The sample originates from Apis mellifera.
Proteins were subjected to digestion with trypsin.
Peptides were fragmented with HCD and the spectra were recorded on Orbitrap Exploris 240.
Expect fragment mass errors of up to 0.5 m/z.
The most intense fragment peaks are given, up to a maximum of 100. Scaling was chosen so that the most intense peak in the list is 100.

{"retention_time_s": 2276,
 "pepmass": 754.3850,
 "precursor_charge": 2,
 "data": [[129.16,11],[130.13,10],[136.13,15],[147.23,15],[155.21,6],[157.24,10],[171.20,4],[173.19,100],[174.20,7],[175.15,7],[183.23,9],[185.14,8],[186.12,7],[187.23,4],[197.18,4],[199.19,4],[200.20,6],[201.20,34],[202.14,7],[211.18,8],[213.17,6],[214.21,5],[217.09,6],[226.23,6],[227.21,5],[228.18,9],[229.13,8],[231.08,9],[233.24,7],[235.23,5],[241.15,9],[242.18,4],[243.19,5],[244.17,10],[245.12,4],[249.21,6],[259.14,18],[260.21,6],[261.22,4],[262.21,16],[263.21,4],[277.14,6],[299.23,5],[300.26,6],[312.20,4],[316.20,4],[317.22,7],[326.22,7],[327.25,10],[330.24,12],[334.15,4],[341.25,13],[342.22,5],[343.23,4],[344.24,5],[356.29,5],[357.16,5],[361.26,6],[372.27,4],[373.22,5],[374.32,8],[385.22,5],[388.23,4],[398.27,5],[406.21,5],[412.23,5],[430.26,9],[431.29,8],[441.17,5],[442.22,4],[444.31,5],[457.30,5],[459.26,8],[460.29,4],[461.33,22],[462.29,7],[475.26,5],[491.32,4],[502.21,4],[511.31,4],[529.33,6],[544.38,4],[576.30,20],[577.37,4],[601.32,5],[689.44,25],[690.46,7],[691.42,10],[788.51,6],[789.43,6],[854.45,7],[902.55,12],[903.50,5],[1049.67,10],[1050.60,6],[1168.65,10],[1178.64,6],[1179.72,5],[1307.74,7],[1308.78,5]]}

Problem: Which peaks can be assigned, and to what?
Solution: 129.16 is y1-18 | 147.23 is y1 | 173.19 is a2 | 183.23 is b2-18 | 201.20 is b2 | 243.19 is y2-17 | 260.21 is y2 | 312.20 is b3-18 | 330.24 is b3 | 356.29 is y3-18 | 374.32 is y3 | 441.17 is b4-18 | 444.31 is y4-17 | 459.26 is b4 | 461.33 is y4 | 462.29 is y4 isotope | 576.30 is y5 | 577.37 is y5 isotope | 689.44 is y6 | 690.46 is y6 isotope | 788.51 is y7 | 902.55 is y8 | 903.50 is y8 isotope | 1049.67 is y9 | 1050.60 is y9 isotope | 1178.64 is y10 | 1179.72 is y10 isotope | 1307.74 is y11 | 1308.78 is y11 isotope

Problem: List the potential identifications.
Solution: SIEEFNVLDSNIK, secure

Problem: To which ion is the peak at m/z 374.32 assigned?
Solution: The m/z 374.32 peak is y3, meaning the last 3 residues (NIK), charge 1+.